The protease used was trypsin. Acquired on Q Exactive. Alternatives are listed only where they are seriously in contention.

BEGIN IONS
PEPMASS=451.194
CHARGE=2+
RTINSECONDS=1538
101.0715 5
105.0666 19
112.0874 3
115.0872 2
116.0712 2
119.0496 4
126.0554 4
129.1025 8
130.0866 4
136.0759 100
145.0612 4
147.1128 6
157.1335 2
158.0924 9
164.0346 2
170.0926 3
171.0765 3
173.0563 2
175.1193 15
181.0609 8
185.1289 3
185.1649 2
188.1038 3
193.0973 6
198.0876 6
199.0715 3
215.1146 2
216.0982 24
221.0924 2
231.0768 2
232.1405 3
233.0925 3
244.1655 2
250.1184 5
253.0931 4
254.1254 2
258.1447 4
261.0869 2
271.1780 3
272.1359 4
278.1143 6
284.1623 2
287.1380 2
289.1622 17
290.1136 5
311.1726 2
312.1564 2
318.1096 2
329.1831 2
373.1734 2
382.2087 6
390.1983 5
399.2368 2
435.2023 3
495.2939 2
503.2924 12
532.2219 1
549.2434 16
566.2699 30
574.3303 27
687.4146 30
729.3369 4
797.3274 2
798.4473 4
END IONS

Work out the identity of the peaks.
175.1193: y(1) +R
232.1405: y(2) +G
289.1622: y(3) +G
566.2699: y(5) +NY
729.3369: y(6) +Y
173.0563: b(2) +DG
158.0924: y(1)-NH3
215.1146: y(2)-NH3
272.1359: y(3)-NH3
435.2023: y(4)-NH3
549.2434: y(5)-NH3
318.1096: b(3)-H2O
145.0612: a(2)
193.0973: int. GY-CO
221.0924: int. GY
250.1184: int. YN-CO
278.1143: int. YN
112.0874: R-NH3 immonium
136.0759: Y immonium

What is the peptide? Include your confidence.
DGYNYGGR
How sure: very high, 99%
Likely interfering peptide: SQLASQIR [z=2] - b(2) 216.0982, b(3) 329.1831, y(4) 503.2924, y(5) 574.3303, y(6) 687.4146